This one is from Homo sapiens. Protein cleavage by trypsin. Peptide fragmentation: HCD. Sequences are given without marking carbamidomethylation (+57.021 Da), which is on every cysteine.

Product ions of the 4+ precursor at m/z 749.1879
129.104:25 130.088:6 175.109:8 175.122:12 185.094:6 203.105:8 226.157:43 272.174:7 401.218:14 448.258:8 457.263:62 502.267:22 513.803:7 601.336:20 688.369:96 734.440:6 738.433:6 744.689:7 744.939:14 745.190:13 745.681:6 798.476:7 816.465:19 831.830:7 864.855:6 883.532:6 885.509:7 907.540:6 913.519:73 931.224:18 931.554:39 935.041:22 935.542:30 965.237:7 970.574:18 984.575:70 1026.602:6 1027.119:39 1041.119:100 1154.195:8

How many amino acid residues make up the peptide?
Residue count: 26.

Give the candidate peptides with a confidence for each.
TTAQVLIRFPMQRNLVVIPKSVTPER, probability 0.99

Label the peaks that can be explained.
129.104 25 ?
130.088 6 ?
175.109 8 a2
175.122 12 y1
185.094 6 b2-H2O
203.105 8 b2
226.157 43 PK internal
272.174 7 ?
401.218 14 y3
448.258 8 y8-H2O(2+)
457.263 62 y8(2+)
502.267 22 y4
513.803 7 y9(2+)
601.336 20 y5
688.369 96 y6
734.440 6 ?
738.433 6 ?
744.689 7 precursor-H2O(4+)
744.939 14 precursor-NH3(4+)
745.190 13 precursor-NH3(4+) 13C
745.681 6 ?
798.476 7 b21(3+)
816.465 19 y7
831.830 7 y21(3+)
864.855 6 y22(3+)
883.532 6 ?
885.509 7 b15(2+)
907.540 6 y23(3+)
913.519 73 y8
931.224 18 y24(3+)
931.554 39 y24(3+) 13C
935.041 22 b16(2+)
935.542 30 b16(2+) 13C
965.237 7 ?
970.574 18 ?
984.575 70 b17(2+)
1026.602 6 y9
1027.119 39 ?
1041.119 100 b18(2+)
1154.195 8 ?

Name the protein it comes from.
Aldo-keto reductase family 1 member B1 (AKR1B1, P15121), residues 244 to 269.

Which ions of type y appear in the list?
y1, y3, y4, y5, y6, y7, y8, y9, y21, y22, y23 and y24.

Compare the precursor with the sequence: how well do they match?
We calculate m/z 749.1825, so the error is +7.2 ppm.

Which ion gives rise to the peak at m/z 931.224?
The m/z 931.224 peak is y24(3+), meaning the last 24 residues (AQVLIRFPMQRNLVVIPKSVTPER), charge 3+.